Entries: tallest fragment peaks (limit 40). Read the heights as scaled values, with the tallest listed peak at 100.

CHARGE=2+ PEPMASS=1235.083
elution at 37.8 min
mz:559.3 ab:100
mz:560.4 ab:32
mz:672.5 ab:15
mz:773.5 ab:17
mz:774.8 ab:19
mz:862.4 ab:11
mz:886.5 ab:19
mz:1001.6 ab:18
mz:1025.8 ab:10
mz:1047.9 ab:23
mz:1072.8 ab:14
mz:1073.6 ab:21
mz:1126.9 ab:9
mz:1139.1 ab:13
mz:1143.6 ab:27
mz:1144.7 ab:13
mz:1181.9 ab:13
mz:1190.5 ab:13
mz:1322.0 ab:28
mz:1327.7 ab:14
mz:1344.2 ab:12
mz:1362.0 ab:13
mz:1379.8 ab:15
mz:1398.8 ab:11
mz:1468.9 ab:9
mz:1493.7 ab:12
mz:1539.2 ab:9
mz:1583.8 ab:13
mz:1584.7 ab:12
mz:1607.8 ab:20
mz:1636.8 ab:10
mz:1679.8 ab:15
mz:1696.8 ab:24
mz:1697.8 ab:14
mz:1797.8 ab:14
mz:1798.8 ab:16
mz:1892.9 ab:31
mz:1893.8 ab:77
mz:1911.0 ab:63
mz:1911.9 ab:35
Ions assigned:
ion	m/z
y(5)	559.3
y(5) isotope	560.4
y(6)	672.5
y(7)	773.5
b(7)	862.4
y(8)	886.5
y(9)	1001.6
y(10)	1072.8
y(11)	1143.6
y(11) isotope	1144.7
b(14)	1583.8
b(14) isotope	1584.7
y(15)	1607.8
b(15)	1696.8
b(15) isotope	1697.8
b(16)	1797.8
b(16) isotope	1798.8
b(17)-H2O	1892.9
b(17)	1911.0
b(17) isotope	1911.9
Ranking:
* DIDYIELDDFSAADLTLPEGEK (confidence 90%)
Elemental formula: C109H165N23O42
Cleavages seen: 8 of 21
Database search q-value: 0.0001
Protein's organism: Eubacterium limosum
Order not fixed by the main ion series: D1-L7, D8-S11, P18-K22

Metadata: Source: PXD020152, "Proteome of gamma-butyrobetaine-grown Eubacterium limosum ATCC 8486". Sample species: Eubacterium limosum. Protein cleavage by trypsin. Instrument of acquisition: Orbitrap Fusion. Fragments were measured at unit resolution, so match them within 0.5 m/z.